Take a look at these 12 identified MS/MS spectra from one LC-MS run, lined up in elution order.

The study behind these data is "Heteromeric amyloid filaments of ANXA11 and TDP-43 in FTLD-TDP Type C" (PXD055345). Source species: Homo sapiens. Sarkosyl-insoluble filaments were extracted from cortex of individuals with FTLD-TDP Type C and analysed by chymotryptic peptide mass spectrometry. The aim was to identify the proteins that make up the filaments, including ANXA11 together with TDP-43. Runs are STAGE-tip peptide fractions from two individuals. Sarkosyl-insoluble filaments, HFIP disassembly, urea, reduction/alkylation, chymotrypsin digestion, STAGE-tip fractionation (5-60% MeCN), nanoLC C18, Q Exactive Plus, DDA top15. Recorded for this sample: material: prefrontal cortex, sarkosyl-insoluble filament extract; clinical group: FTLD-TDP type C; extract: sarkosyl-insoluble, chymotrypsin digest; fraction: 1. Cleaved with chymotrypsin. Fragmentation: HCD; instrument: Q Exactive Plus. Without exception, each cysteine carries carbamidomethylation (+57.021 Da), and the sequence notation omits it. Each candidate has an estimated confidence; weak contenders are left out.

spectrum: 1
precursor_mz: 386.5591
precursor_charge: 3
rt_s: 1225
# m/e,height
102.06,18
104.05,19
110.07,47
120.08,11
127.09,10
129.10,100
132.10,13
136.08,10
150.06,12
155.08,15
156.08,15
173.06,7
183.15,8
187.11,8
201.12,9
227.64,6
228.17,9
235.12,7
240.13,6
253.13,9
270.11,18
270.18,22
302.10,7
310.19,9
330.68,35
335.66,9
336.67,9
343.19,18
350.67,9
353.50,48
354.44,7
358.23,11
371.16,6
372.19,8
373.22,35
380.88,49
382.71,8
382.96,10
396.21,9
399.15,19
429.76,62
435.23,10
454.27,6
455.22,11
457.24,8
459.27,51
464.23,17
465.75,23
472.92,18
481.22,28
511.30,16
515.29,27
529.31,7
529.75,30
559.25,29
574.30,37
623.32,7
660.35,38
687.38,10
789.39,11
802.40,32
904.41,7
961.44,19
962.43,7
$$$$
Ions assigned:
  132.10 y1 +L
  459.27 y4 +NRG
  574.30 y5 +D
  687.38 y6 +L
  802.40 y7 +D
  465.75 y8(2+) +K
  515.29 y9(2+) +V
  228.17 b2 +KV
  457.24 y8-NH3(2+)
  454.27 b4-NH3
  227.64 b4-NH3(2+)
  380.88 p-NH3(3+)
First choice: KVKDLDNRGL - 99%
Formula: C49H88N16O16

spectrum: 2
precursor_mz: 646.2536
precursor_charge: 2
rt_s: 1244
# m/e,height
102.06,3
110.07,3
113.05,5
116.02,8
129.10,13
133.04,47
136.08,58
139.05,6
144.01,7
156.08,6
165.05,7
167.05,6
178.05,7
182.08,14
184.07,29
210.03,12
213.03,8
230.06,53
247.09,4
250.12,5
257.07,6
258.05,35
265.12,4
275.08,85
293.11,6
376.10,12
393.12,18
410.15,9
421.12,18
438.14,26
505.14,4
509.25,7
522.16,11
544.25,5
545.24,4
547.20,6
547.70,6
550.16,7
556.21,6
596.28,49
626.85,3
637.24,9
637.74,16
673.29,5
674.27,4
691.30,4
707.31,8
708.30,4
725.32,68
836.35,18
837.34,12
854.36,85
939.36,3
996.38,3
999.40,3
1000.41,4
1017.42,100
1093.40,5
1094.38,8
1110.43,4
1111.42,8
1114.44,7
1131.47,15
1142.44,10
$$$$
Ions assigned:
  182.08 y1 +Y
  509.25 y4 +RGN
  596.28 y5 +S
  725.32 y6 +E
  854.36 y7 +E
  1017.42 y8 +Y
  1131.47 y9 +N
  275.08 b2 +CN
  438.14 b3 +Y
  939.36 b7
  996.38 b8 +G
  1110.43 b9 +N
  707.31 y6-H2O
  708.30 y6-NH3
  836.35 y7-H2O
  837.34 y7-NH3
  1000.41 y8-NH3
  1114.44 y9-NH3
  257.07 b2-H2O
  258.05 b2-NH3
  421.12 b3-NH3
  550.16 b4-NH3
  1093.40 b9-NH3
  547.20 b9-NH3(2+)
  133.04 a1
  247.09 a2
  410.15 a3
  637.24 p-H2O(2+)
  637.74 p-NH3(2+)
  265.12 internal YE-CO
  293.11 internal YE
  102.06 imm(E)
  136.08 imm(Y)
First choice: CNYEESRGNY - 99%
Formula: C52H74N16O21S

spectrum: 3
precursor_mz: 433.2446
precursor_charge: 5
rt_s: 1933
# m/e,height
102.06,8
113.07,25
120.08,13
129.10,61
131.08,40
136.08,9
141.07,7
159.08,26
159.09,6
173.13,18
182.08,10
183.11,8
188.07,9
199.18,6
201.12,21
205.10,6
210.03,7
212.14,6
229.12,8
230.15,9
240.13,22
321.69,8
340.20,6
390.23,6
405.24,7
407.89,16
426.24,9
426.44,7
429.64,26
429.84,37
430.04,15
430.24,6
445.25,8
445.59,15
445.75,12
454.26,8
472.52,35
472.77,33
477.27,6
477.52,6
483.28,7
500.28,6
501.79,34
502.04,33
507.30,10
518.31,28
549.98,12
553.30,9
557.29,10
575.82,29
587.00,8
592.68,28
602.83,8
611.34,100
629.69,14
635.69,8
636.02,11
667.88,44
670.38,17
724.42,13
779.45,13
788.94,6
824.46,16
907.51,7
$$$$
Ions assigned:
  507.30 y4
  779.45 y7 +SGK
  390.23 y7(2+)
  907.51 y8 +Q
  454.26 y8(2+)
  518.31 y9(2+) +K
  575.82 y10(2+) +D
  611.34 y11(2+) +A
  407.89 y11(3+)
  667.88 y12(2+) +I
  445.59 y12(3+)
  724.42 y13(2+) +I
  483.28 y13(3+)
  788.94 y14(2+) +E
  824.46 y15(2+) +A
  549.98 y15(3+)
  592.68 y16(3+) +K
  635.69 y17(3+) +E
  159.08 b2 +GT
  205.10 y2-H2O
  445.25 y8-H2O(2+)
  445.75 y8-NH3(2+)
  141.07 b2-H2O
  240.13 b3-H2O
  131.08 a2
  230.15 a3
  429.64 p-H2O(5+)
  429.84 p-NH3(5+)
  173.13 internal TV-CO
  183.11 internal TV-H2O
  201.12 internal TV
  229.12 internal VE
  102.06 imm(E)
  120.08 imm(F)
  430.04 p-NH3(5+) M+1
  430.24 p-NH3(5+) M+2
  636.02 y17(3+) M+1
First choice: GTVEKAEIIADKQSGKKRGF - 99%
Formula: C94H160N28O30

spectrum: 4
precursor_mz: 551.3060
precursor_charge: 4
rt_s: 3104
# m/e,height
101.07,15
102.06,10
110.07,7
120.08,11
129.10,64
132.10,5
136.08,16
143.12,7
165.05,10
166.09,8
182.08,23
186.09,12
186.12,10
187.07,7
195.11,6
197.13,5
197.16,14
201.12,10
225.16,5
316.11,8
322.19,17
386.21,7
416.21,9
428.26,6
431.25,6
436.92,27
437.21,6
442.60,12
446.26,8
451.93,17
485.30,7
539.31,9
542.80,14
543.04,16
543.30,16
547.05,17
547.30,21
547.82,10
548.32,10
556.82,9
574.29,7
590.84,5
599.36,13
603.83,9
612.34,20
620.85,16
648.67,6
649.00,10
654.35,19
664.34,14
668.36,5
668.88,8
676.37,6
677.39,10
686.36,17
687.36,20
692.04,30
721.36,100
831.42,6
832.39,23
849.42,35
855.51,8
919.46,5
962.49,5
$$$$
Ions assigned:
  166.09 y1 +F
  322.19 y2 +R
  437.21 y3 +D
  664.34 y5 +LN
  721.36 y6 +G
  849.42 y7 +Q
  962.49 y8 +L
  654.35 y16(3+)
  692.04 y17(3+) +I
  855.51 b7
  428.26 b7(2+)
  556.82 b9(2+) +KE
  620.85 b10(2+) +Q
  677.39 b11(2+) +L
  451.93 b11(3+)
  831.42 y7-H2O
  832.39 y7-NH3
  416.21 y7-H2O(2+)
  225.16 b2-NH3
  547.82 b9-H2O(2+)
  548.32 b9-NH3(2+)
  612.34 b10-NH3(2+)
  668.88 b11-NH3(2+)
  547.05 p-NH3(4+)
  186.09 internal QG
  386.21 internal KEQ
  101.07 imm(Q)
  102.06 imm(E)
  120.08 imm(F)
  547.30 p-NH3(4+) M+1
First choice: KIIRTNEKEQLQGLNDRF - 99%
Formula: C95H160N30O30

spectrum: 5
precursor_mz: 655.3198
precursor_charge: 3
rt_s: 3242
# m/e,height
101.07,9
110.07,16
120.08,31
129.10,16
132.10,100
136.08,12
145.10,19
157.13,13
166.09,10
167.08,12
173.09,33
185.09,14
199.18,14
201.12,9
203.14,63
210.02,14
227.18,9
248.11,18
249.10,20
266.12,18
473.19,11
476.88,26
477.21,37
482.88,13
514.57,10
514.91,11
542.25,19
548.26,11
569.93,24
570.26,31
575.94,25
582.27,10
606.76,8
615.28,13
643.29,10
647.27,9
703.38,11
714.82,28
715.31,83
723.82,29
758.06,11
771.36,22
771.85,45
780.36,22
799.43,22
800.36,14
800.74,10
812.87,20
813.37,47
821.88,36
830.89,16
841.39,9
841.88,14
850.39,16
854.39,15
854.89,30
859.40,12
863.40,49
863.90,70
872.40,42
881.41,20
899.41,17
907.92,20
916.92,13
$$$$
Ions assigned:
  132.10 y1 +L
  203.14 y2 +A
  266.12 b2 +QH
  723.82 b12(2+)
  780.36 b13(2+) +L
  830.89 b14(2+) +T
  881.41 b15(2+) +T
  916.92 b16(2+) +A
  248.11 b2-H2O
  249.10 b2-NH3
  473.19 b4-NH3
  643.29 b6-NH3
  771.36 b7-H2O
  714.82 b12-H2O(2+)
  715.31 b12-NH3(2+)
  771.85 b13-NH3(2+)
  821.88 b14-H2O(2+)
  872.40 b15-H2O(2+)
  907.92 b16-H2O(2+)
  101.07 a1
  145.10 internal TA-CO
  173.09 internal TA
  110.07 imm(H)
First choice: QHSHGIEEERQDLTTAL - 90%
Formula: C81H130N26O31

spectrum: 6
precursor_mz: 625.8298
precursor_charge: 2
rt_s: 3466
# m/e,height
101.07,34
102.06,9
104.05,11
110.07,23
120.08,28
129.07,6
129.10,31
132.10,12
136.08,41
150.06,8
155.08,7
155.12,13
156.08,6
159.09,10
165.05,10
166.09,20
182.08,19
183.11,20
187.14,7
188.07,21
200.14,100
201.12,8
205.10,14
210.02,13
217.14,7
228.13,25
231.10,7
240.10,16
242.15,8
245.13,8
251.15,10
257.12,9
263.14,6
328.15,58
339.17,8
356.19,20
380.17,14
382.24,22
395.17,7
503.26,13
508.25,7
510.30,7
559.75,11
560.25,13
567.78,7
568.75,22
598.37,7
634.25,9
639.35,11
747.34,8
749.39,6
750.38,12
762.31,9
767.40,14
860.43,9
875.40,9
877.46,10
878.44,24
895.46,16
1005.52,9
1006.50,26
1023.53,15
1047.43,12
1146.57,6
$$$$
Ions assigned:
  132.10 y1 +L
  382.24 y3 +HL
  510.30 y4 +Q
  639.35 y5 +E
  767.40 y6 +Q
  895.46 y7 +Q
  1023.53 y8 +Q
  228.13 b2 +NL
  356.19 b3 +Q
  749.39 y6-H2O
  750.38 y6-NH3
  877.46 y7-H2O
  878.44 y7-NH3
  1005.52 y8-H2O
  1006.50 y8-NH3
  503.26 y8-H2O(2+)
  339.17 b3-NH3
  200.14 a2
  395.17 internal EQH
  508.25 internal EQHL
  101.07 imm(Q)
  102.06 imm(E)
  110.07 imm(H)
First choice: NLQQQEQHLL - 99%
Formula: C53H87N17O18

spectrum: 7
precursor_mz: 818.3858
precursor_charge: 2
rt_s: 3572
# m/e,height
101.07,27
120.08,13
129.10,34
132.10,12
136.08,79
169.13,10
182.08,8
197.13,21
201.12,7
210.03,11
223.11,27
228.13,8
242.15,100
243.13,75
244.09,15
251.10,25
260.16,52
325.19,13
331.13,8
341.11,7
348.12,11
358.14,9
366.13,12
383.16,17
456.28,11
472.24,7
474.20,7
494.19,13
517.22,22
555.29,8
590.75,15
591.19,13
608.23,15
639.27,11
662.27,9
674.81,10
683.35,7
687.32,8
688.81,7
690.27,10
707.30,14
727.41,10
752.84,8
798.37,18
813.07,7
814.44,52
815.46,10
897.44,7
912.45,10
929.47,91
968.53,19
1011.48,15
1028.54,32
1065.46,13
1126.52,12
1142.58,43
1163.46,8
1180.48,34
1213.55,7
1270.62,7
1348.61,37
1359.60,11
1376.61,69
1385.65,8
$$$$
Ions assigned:
  132.10 y1 +L
  260.16 y2 +Q
  456.28 y4 +PV
  727.41 y6 +RD
  814.44 y7 +S
  929.47 y8 +D
  1028.54 y9 +V
  1142.58 y10 +N
  1385.65 y12 +DQ
  251.10 b2 +YS
  366.13 b3 +D
  494.19 b4 +Q
  608.23 b5 +N
  707.30 b6 +V
  1065.46 b9 +DSR
  1180.48 b10 +D
  590.75 b10(2+)
  639.27 b11(2+) +P
  1376.61 b12 +V
  688.81 b12(2+)
  752.84 b13(2+) +Q
  242.15 y2-H2O
  243.13 y2-NH3
  912.45 y8-NH3
  348.12 b3-H2O
  690.27 b6-NH3
  1163.46 b10-NH3
  223.11 a2
  1348.61 a12
  169.13 internal PV-CO
  197.13 internal PV
  228.13 internal VQ
  244.09 internal DQ
  325.19 internal PVQ
  331.13 internal SDQ
  358.14 internal DQN
  474.20 internal DSRD
  101.07 imm(Q)
  136.08 imm(Y)
First choice: YSDQNVDSRDPVQL - 99%
Formula: C68H106N20O27

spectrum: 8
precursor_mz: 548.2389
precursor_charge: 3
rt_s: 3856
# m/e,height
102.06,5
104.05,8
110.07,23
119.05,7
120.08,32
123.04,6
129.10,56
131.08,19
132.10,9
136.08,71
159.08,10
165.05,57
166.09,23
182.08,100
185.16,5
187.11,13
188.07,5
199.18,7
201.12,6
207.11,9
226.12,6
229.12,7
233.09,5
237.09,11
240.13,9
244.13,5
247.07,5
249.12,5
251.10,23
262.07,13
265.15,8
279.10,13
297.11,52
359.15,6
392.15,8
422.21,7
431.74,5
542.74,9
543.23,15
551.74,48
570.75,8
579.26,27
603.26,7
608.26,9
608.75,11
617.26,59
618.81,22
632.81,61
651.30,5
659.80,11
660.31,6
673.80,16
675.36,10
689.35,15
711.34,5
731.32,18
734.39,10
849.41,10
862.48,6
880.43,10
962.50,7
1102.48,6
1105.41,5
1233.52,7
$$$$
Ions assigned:
  182.08 y1 +Y
  297.11 y2 +D
  244.13 b2 +KD
  359.15 b3 +D
  711.34 b6 +KSH
  1102.48 b9 +FED
  551.74 b9(2+)
  1233.52 b10 +M
  617.26 b10(2+)
  673.80 b11(2+) +I
  731.32 b12(2+) +D
  279.10 y2-H2O
  226.12 b2-H2O
  542.74 b9-H2O(2+)
  543.23 b9-NH3(2+)
  608.26 b10-H2O(2+)
  608.75 b10-NH3(2+)
  201.12 internal ID-CO
  229.12 internal ID
  247.07 internal DM
  392.15 internal FED
  102.06 imm(E)
  104.05 imm(M)
  110.07 imm(H)
  120.08 imm(F)
  136.08 imm(Y)
First choice: KDDKSHFEDMIDY - 99%
Formula: C71H103N17O26S

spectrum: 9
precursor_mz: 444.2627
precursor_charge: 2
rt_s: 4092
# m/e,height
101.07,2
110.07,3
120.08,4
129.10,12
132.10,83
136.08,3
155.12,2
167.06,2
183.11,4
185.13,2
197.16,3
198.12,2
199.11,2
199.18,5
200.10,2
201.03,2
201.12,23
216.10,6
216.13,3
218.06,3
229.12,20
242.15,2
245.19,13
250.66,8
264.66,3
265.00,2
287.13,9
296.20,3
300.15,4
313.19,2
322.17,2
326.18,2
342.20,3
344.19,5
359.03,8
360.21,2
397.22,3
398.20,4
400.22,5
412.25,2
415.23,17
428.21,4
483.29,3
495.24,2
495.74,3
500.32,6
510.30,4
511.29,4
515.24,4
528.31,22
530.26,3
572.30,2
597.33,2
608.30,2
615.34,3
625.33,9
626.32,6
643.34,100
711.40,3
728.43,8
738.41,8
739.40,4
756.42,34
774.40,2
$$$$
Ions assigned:
  132.10 y1 +L
  245.19 y2 +L
  360.21 y3 +D
  216.13 b2 +KS
  344.19 b3 +Q
  415.23 b4 +A
  528.31 b5 +I
  264.66 b5(2+)
  643.34 b6 +D
  322.17 b6(2+)
  756.42 b7 +L
  342.20 y3-H2O
  198.12 b2-H2O
  199.11 b2-NH3
  326.18 b3-H2O
  397.22 b4-H2O
  398.20 b4-NH3
  510.30 b5-H2O
  511.29 b5-NH3
  625.33 b6-H2O
  626.32 b6-NH3
  738.41 b7-H2O
  739.40 b7-NH3
  500.32 a5
  615.34 a6
  728.43 a7
  185.13 internal AI
  200.10 internal QA
  201.12 internal ID-CO
  216.10 internal SQ
  229.12 internal ID
  287.13 internal SQA
  300.15 internal AID
  313.19 internal QAI
  400.22 internal SQAI
  428.21 internal QAID
  101.07 imm(Q)
First choice: KSQAIDLL - 99%
Formula: C39H70N10O13

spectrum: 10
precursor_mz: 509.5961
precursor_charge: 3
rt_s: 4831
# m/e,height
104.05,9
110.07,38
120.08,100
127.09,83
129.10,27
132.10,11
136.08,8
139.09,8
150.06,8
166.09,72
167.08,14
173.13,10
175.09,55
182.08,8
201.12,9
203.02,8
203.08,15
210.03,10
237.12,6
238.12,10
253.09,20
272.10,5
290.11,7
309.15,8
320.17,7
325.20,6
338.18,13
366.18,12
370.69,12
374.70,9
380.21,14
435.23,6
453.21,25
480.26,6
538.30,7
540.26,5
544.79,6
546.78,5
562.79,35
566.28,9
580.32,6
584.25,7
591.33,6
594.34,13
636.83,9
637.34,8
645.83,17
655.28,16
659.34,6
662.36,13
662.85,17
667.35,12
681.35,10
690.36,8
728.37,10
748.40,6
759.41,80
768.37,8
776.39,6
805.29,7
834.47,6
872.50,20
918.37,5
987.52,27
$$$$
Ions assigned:
  166.09 y1 +F
  237.12 y2 +A
  435.23 y4 +PT
  591.33 y5 +R
  662.36 y6 +A
  759.41 y7 +P
  380.21 y7(2+)
  872.50 y8 +L
  987.52 y9 +D
  562.79 y10(2+) +H
  662.85 y12(2+) +SL
  728.37 y13(2+) +M
  203.08 b2 +AM
  290.11 b3 +S
  540.26 b5 +LH
  655.28 b6 +D
  768.37 b7 +L
  546.78 b10(2+) +PAR
  645.83 b12(2+) +PT
  681.35 b13(2+) +A
  272.10 b3-H2O
  636.83 b12-H2O(2+)
  175.09 a2
  173.13 internal SL-CO
  201.12 internal SL
  253.09 internal HD
  320.17 internal SLH-H2O
  325.20 internal PAR
  338.18 internal SLH
  366.18 internal LHD
  453.21 internal SLHD
  594.34 internal PARPTA
  104.05 imm(M)
  110.07 imm(H)
  120.08 imm(F)
First choice: AMSLHDLPARPTAF - 99%
Formula: C68H107N19O19S

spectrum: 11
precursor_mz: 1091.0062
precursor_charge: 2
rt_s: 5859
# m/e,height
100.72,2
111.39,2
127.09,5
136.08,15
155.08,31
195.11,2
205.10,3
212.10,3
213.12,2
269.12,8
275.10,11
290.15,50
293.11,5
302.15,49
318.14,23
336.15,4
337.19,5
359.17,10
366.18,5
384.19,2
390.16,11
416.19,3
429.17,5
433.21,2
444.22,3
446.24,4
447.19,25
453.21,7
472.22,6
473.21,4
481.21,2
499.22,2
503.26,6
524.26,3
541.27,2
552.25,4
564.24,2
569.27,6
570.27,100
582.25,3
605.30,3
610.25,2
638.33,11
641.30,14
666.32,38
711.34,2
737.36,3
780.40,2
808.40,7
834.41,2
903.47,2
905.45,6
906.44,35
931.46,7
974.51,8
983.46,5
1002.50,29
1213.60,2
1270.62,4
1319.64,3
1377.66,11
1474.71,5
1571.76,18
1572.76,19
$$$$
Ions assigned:
  205.10 y1 +W
  302.15 y2 +P
  359.17 y3 +G
  416.19 y4 +G
  473.21 y5 +G
  570.27 y6 +P
  641.30 y7 +A
  906.44 y10 +PPA
  1377.66 y15
  1474.71 y16 +P
  1571.76 y17 +P
  293.11 b2 +[Acetyl]-SY
  390.16 b3 +P
  447.19 b4 +G
  610.25 b5 +Y
  275.10 b2-H2O
  429.17 b4-H2O
  582.25 a5
  127.09 internal PG-CO
  155.08 internal PG
  195.11 internal PP
  212.10 internal PGG
  269.12 internal PGGG
  318.14 internal YPG
  337.19 internal PPAA
  366.18 internal PGGGP
  446.24 internal PPPPG
  472.22 internal PPGGY
  481.21 internal YPGY
  503.26 internal PPPPGG
  569.27 internal PPPGGY
  136.08 imm(Y)
  1572.76 y17 M+1
First choice: [Acetyl]-SYPGYPPPPGGYPPAAPGGGPW - 99%
Formula: C106H137N23O28

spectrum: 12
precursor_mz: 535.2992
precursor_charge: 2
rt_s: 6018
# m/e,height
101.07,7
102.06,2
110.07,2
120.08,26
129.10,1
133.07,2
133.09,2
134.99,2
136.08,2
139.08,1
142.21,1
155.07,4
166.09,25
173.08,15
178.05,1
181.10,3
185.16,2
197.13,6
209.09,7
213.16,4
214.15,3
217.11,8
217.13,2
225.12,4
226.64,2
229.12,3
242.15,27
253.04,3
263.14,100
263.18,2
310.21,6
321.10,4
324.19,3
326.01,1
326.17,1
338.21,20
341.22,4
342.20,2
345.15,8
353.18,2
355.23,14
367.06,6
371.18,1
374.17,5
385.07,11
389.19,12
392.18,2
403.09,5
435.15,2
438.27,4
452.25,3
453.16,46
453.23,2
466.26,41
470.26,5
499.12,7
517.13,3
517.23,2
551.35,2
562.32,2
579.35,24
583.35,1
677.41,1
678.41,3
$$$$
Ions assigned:
  166.09 y1 +F
  263.14 y2 +P
  392.18 y3 +E
  225.12 b2 +[Gln->pyro-Glu]-QL
  338.21 b3 +L
  466.26 b4 +Q
  579.35 b5 +L
  678.41 b6 +V
  374.17 y3-H2O
  562.32 b5-NH3
  197.13 a2
  310.21 a3
  438.27 a4
  551.35 a5
  185.16 internal LV-CO
  213.16 internal LV
  214.15 internal LQ-CO
  229.12 internal VE
  242.15 internal LQ
  324.19 internal LVE-H2O
  341.22 internal QLV
  342.20 internal LVE
  355.23 internal LLQ
  470.26 internal QLVE
  101.07 imm(Q)
  102.06 imm(E)
  120.08 imm(F)
First choice: [Gln->pyro-Glu]-QLLQLVEPF - 99%
Formula: C52H80N10O14